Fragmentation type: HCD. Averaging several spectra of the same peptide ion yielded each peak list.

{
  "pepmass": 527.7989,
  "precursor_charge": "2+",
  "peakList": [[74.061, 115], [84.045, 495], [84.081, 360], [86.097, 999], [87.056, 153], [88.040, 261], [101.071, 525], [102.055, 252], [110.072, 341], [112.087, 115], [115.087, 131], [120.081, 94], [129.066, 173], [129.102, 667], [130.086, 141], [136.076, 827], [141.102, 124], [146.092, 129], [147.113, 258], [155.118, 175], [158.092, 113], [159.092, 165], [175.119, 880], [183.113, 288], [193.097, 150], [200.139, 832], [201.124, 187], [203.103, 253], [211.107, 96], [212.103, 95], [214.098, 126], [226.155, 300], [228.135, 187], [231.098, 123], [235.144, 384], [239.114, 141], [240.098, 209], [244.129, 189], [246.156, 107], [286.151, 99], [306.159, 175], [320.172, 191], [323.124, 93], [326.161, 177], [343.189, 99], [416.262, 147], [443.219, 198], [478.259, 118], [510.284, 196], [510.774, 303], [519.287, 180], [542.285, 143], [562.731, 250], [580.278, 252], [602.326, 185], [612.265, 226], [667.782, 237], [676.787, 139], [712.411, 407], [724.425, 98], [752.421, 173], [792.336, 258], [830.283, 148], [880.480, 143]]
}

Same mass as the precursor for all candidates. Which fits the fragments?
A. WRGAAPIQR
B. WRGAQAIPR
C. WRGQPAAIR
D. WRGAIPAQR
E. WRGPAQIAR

A
Matched fragment ions of the b and y series: 8 for A, 4 for B, 4 for C, 5 for D and 5 for E.

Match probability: 0.99
Identified fragments: 175.119: y1, 416.262: y3, 712.411: y7, 343.189: b2, 542.285: b5, 320.172: b6^2, 752.421: b7, 880.480: b8, 158.092: y1-NH3, 286.151: y2-NH3, 326.161: b2-NH3, 724.425: a7, 519.287: parent-NH3^2, 84.045: imm Q-NH3, 86.097: imm L/I, 101.071: imm Q, 112.087: imm R-NH3, 159.092: imm W